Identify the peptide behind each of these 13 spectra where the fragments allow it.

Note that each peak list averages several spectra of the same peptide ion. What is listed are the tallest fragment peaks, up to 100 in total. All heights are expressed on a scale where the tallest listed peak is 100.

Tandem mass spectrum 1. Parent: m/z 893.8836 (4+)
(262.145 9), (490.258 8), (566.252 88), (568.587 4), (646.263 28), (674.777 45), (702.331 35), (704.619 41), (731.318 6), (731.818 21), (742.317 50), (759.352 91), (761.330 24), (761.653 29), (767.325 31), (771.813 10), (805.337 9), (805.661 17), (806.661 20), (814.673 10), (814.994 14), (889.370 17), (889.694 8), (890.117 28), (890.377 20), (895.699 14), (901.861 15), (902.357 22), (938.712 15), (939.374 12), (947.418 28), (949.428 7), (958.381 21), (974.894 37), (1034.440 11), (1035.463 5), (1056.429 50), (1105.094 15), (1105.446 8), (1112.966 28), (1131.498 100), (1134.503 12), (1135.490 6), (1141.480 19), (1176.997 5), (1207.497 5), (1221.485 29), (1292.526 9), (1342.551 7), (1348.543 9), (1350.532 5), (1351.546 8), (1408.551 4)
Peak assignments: y2 (262.15), y4 (490.26), y11^2+ (566.25), y12^2+ (646.26), y13^2+ (674.78), y6 (702.33), b17^3+ (704.62), y14^2+ (731.32), b18^3+ (742.32), y7 (759.35), b19^3+ (761.33), b19^3+ 13C (761.65), b20^3+ (814.67), b20^3+ 13C (814.99), prec-H2O^4+ (889.37), b24^3+ (938.71), y9 (947.42), b16^2+ (974.89), y10 (1034.44), b17^2+ (1056.43), b18^2+ (1112.97), y11 (1131.50), b19^2+ (1141.48), b20^2+ (1221.49), y13 (1348.54)
What it could be:
  EGHSLC(+57.02)C(+57.02)QVHGFEPYFYIGC(+57.02)PSGMGPDDISR: probable
PTMs: carbamidomethylation on C6, carbamidomethylation on C7 and carbamidomethylation on C20

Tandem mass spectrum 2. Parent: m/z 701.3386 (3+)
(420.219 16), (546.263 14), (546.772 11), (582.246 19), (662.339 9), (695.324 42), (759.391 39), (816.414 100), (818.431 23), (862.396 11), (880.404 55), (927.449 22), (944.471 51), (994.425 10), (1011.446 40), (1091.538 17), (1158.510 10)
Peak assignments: y3 (420.22), b7 (582.25), y5 (662.34), b8 (695.32), y6 (759.39), y7 (816.41), b10-H2O (862.40), b10 (880.40), y8-NH3 (927.45), y8 (944.47), b11-NH3 (994.43), b11 (1011.45), y9 (1091.54), b12 (1158.51)
What it could be:
  GPSGPDAIGQMFQGPELWSK: probable
PTMs: none

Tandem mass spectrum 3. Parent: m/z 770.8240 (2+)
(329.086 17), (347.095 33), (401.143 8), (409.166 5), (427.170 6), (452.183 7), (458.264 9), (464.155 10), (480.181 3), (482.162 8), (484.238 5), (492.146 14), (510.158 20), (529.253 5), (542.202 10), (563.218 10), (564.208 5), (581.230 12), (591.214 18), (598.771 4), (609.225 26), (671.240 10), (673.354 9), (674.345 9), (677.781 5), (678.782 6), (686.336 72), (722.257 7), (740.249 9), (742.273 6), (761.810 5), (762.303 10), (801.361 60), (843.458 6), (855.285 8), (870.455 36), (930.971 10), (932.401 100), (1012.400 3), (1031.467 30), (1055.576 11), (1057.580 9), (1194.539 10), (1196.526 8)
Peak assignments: b3-H2O (329.09), b3 (347.10), internal-GC(+57.02)YV (480.18), a4 (482.16), b4-H2O (492.15), b4 (510.16), a5 (581.23), b5-H2O (591.21), b5 (609.23), y11^2+ (677.78), y6 (686.34), b6-H2O (722.26), prec-H2O^2+ (761.81), prec-NH3^2+ (762.30), y7 (801.36), b7 (855.29), y8 (932.40), y9 (1031.47), y10 (1194.54)
What it could be:
  EGC(+57.02)YVMDPDEAVR: confident
PTMs: carbamidomethylation on C3

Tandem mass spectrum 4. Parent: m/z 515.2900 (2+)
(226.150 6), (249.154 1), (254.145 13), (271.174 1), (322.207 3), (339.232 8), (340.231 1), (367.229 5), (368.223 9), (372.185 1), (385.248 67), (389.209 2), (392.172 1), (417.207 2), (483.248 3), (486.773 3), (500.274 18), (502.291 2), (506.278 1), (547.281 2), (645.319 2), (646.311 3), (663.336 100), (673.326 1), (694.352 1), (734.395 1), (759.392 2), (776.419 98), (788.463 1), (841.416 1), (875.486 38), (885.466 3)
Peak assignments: a3 (226.15), b3 (254.15), y2-NH3 (271.17), a4 (339.23), a4 13C (340.23), b4 (367.23), y3-NH3 (368.22), y3 (385.25), internal-IYD (392.17), y4-NH3 (483.25), y8^2+ (486.77), y4 (500.27), prec-H2O^2+ (506.28), b6 (645.32), y5-NH3 (646.31), y5 (663.34), y6-NH3 (759.39), y6 (776.42), y7 (875.49)
What it could be:
  GPVIYDPLR: confident
PTMs: none
Taxon: Zea mays

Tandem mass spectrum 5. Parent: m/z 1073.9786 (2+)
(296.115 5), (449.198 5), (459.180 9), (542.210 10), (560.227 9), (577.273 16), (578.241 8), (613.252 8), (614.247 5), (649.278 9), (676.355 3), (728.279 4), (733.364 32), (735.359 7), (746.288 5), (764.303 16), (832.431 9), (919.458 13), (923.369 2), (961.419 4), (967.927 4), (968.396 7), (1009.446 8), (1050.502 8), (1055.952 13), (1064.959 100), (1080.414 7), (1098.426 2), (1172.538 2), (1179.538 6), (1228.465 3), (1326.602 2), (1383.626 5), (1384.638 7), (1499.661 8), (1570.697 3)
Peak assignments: b3-H2O (296.12), internal-PSYT (449.20), b4-H2O (459.18), b5-H2O (560.23), y5 (577.27), b5 (578.24), b6 (649.28), y6 (676.36), y7 (733.36), b7-H2O (746.29), b7 (764.30), y8 (832.43), y9 (919.46), b18^2+ (967.93), b9 (968.40), y19^2+ (1009.45), y10 (1050.50), prec-H2O^2+ (1064.96), y11 (1179.54), b11 (1228.47), y12 (1326.60), y13 (1383.63), y13 13C (1384.64), b15 (1570.70)
What it could be:
  EPSYTADGFEMSVGVNHLGH: confident
PTMs: none

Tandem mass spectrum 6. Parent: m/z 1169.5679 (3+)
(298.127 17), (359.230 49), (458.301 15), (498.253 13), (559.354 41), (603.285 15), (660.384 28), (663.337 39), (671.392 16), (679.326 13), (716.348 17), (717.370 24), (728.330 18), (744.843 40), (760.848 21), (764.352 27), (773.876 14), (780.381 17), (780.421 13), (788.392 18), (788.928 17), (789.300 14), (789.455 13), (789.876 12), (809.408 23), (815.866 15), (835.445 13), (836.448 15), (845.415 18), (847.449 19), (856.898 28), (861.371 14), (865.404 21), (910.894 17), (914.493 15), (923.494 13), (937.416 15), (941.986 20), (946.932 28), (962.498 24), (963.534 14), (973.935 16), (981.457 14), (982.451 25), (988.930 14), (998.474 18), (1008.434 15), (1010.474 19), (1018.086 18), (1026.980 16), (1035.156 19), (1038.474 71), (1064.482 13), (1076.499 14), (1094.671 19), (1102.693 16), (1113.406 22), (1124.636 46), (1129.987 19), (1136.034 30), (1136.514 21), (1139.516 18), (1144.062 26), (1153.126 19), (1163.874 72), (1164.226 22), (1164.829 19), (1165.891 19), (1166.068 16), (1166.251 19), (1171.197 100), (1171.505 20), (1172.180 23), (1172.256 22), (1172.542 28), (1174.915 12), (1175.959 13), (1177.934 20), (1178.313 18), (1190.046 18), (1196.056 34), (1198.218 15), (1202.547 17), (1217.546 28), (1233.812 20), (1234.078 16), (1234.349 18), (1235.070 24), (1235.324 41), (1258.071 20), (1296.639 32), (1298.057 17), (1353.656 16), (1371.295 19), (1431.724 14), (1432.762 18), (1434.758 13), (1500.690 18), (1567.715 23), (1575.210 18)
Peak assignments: y3 (359.23), y4 (458.30), y5 (559.35), y6 (660.38), y15^2+ (716.35), y16-H2O^2+ (764.35), b8 (835.45), y10 (962.50), b19^2+ (981.46), y21^2+ (1010.47), b20^2+ (1038.47), prec-NH3^3+ (1163.87), prec-NH3^3+ 13C (1164.23), y15 (1431.72)
What it could be:
  GLHTVVEVSAAEYMAC(+57.02)TAANPLGSDSSGATTVALR: probable
PTMs: carbamidomethylation on C16

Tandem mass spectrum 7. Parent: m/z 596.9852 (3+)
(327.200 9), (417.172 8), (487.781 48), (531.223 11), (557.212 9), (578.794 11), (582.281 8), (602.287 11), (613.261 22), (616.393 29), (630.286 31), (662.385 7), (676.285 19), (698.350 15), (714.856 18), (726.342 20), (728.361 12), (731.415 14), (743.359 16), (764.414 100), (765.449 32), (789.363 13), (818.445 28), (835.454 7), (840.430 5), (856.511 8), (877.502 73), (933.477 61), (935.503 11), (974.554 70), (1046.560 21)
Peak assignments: internal-NVL (327.20), b4 (417.17), b5 (531.22), a6 (602.29), b6-NH3 (613.26), y6 (616.39), b6 (630.29), b7-NH3 (726.34), y7 (731.42), b7 (743.36), y8 (818.45), y9 (933.48), y10 (1046.56)
What it could be:
  GMLDNVLIDSDAVSVLK: confident
PTMs: none

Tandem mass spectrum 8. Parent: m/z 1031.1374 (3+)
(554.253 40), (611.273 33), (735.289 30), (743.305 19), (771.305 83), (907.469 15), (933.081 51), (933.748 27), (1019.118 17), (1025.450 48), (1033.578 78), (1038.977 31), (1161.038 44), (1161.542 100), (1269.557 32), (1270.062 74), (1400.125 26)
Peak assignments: b5 (554.25), b6 (611.27), a7 (743.31), b7 (771.31), y26^3+ (933.08), prec-NH3^3+ (1025.45), y19^2+ (1038.98), y21^2+ (1161.04), y21^2+ 13C (1161.54), y23^2+ (1269.56), y23^2+ 13C (1270.06)
What it could be:
  FFSTAGC(+57.02)PFGASC(+57.02)HFLHNFPGGYQAVSK: possible

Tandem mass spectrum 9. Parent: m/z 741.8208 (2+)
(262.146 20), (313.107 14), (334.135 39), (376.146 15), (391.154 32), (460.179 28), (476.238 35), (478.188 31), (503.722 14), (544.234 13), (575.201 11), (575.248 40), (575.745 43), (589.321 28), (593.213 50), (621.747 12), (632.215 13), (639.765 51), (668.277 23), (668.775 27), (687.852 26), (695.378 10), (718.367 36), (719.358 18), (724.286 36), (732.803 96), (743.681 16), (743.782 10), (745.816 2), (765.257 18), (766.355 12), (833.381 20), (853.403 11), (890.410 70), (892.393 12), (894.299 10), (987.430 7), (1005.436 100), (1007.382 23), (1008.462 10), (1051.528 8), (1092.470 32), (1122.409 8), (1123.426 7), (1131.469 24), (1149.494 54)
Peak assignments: y2 (262.15), b3 (334.14), b4 (391.15), b5-H2O (460.18), y4 (476.24), b5 (478.19), b6-H2O (575.20), y11^2+ (575.25), y11^2+ 13C (575.75), y5 (589.32), b6 (593.21), b7-H2O (632.22), y12^2+ (639.77), y13^2+ (668.28), y13^2+ 13C (668.78), y6 (718.37), y6 13C (719.36), prec-H2O^2+ (732.80), b8 (765.26), y7 (833.38), y8 (890.41), b9 (894.30), y9-H2O (987.43), y9 (1005.44), b10 (1007.38), y10 (1092.47), b11 (1122.41), b11 13C (1123.43), y11-H2O (1131.47), y11 (1149.49)
What it could be:
  FGEGSN(+0.98)GDELDVSR: confident
PTMs: deamidation on N6

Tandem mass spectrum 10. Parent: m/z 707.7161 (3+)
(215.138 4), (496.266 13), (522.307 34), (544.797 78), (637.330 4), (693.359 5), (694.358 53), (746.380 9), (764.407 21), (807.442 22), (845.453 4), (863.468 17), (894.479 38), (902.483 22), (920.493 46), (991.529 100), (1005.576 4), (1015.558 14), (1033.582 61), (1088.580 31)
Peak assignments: a2 (215.14), y9^2+ (496.27), y4 (522.31), y10^2+ (544.80), y5 (637.33), b6 (693.36), y6 (694.36), b7-H2O (746.38), b7 (764.41), y7 (807.44), b8-H2O (845.45), b8 (863.47), y8 (894.48), b9-H2O (902.48), b9 (920.49), y9 (991.53), a10 (1005.58), b10-H2O (1015.56), b10 (1033.58), y10 (1088.58)
What it could be:
  ELVDVHAVGLPPSLGDAYLR: confident
PTMs: none

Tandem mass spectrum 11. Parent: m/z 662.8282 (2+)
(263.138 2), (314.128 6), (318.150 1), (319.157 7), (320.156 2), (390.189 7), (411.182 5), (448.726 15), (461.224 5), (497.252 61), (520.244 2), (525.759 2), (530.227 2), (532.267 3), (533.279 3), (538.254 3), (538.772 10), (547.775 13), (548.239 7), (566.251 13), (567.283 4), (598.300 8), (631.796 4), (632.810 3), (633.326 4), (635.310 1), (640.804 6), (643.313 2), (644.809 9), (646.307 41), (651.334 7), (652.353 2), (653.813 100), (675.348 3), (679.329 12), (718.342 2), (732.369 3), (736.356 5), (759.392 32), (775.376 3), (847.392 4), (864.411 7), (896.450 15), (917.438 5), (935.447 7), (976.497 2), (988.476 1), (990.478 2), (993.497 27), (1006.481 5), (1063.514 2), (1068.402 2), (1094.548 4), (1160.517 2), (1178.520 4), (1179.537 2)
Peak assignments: b3-H2O (314.13), y3 (319.16), y3 13C (320.16), y4 (390.19), b4-H2O (411.18), y10^2+ (448.73), y5 (461.22), y11^2+ (497.25), y6 (532.27), internal-PHLGGA (533.28), a5 (538.25), y12-H2O^2+ (538.77), y12^2+ (547.78), b5-H2O (548.24), b5 (566.25), y13^2+ (598.30), y8 (646.31), a6 (651.33), prec-H2O^2+ (653.81), b6 (679.33), b7-H2O (718.34), b7 (736.36), y9 (759.39), b8-H2O (775.38), b9 (864.41), y10 (896.45), b10-H2O (917.44), b10 (935.45), b11-H2O (988.48), y11 (993.50), b11 (1006.48), b12 (1063.51), y12 (1094.55), b13-H2O (1160.52), b13 (1178.52), b13 13C (1179.54)
What it could be:
  ETTPHLGGAAAGDK: confident
PTMs: none

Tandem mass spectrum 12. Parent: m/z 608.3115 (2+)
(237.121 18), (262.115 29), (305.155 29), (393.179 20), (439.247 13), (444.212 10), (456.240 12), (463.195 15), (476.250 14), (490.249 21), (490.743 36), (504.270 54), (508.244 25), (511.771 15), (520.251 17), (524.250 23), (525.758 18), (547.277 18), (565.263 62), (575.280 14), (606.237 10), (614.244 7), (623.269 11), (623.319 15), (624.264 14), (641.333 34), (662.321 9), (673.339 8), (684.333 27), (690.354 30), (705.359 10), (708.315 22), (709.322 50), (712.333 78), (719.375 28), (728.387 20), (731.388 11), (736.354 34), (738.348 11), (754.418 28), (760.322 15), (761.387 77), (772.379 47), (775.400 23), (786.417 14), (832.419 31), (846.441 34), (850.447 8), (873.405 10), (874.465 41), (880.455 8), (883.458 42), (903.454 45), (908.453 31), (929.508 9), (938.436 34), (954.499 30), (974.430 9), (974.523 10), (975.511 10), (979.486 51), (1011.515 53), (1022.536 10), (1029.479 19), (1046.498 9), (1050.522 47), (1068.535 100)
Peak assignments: y2 (237.12), b3 (262.12), b10^2+ (490.25), y5 (504.27), b11^2+ (525.76), a6 (547.28), b6 (575.28), y6 (641.33), a7 (684.33), b7 (712.33), y7 (754.42), a9 (880.46), y8 (883.46), b9 (908.45), y9 (954.50), b10 (979.49), y10 (1011.52), a11 (1022.54), b11 (1050.52), y11 (1068.54)
What it could be:
  FGGAEIHPVAAF: confident
PTMs: none

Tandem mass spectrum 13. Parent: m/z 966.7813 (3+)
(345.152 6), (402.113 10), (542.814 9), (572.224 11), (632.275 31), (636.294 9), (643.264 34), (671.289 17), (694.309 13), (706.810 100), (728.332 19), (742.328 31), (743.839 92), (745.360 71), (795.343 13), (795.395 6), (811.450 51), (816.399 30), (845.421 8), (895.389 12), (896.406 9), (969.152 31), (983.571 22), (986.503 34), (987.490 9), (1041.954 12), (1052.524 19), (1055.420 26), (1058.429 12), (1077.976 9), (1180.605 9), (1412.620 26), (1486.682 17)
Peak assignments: b5 (632.28), y12^2+ (706.81), b6-NH3 (728.33), b6 (745.36), b7 (816.40), y8 (895.39), y8 13C (896.41), b9 (986.50), b9 13C (987.49), y19^2+ (1041.95), y9 (1055.42), y12 (1412.62), b14 (1486.68)
What it could be:
  FC(+57.02)QPVIAGLGDDNVPFIC(+57.02)TMDC(+57.02)LGAK: probable
PTMs: carbamidomethylation on C2, carbamidomethylation on C18 and carbamidomethylation on C22

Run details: Species: Zea mays. The fragments were produced by CID.